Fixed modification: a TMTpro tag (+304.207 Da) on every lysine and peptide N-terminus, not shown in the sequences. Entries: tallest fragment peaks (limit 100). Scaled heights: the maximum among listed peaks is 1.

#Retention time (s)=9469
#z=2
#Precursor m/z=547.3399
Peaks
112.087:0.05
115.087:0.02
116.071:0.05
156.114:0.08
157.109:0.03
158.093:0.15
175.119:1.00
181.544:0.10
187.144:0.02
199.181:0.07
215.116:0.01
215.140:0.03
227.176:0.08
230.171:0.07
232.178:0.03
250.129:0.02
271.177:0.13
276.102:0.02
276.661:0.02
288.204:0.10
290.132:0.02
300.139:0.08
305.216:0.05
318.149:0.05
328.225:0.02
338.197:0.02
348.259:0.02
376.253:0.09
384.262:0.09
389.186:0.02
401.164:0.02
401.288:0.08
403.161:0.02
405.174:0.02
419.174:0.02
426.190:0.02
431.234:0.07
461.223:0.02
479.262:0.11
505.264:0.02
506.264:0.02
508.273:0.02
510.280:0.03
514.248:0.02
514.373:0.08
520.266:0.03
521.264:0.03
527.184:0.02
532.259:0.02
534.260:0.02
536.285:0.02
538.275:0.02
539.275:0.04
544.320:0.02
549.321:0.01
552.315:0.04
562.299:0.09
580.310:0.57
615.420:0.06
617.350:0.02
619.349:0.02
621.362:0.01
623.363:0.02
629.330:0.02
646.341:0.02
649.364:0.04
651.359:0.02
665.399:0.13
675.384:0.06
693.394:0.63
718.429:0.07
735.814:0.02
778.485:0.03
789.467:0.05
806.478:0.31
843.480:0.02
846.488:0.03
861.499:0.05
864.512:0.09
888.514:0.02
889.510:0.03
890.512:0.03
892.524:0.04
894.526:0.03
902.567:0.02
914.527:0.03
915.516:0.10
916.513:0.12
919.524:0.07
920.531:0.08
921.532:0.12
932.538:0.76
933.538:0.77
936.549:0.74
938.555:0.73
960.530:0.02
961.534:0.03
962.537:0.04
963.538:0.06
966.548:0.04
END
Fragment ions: y1+ +R at 175.119, y2+ +L at 288.204, y3+ +L at 401.288, y4+ +I at 514.373, y5+ +T at 615.420, y6+ +C at 718.429, b1+ +A at 376.253, b2+ +C at 479.262, b3+ +T at 580.310, b4+ +I at 693.394, b5+ +L at 806.478, y1-H2O+ at 157.109, y1-NH3+ at 158.093, y2-NH3+ at 271.177, y3-NH3+ at 384.262, b3-H2O+ at 562.299, b4-H2O+ at 675.384, a1+ at 348.259, a3+ at 552.315, a4+ at 665.399, a5+ at 778.485, internal-CTI-H2O at 300.139, internal-CTI at 318.149, internal-TIL at 328.225, internal-CTIL at 431.234, imm. R-NH3 at 112.087, cleaved tag at 305.216
Peptide call: ACTILLR - almost certain
PTMs: only the fixed ones
Calculated monoisotopic mass: 1092.6650 Da
Error: +0.2 ppm
Intensity explained: 44%
Bonds covered: 6 of 6
Neutral mass: 1092.665 Da
Residues whose order the peaks leave open: none

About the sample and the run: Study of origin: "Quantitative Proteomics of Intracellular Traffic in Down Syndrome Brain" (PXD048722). Source organism: Mus musculus. Proteins were digested with trypsin. Which instrument? Orbitrap Fusion.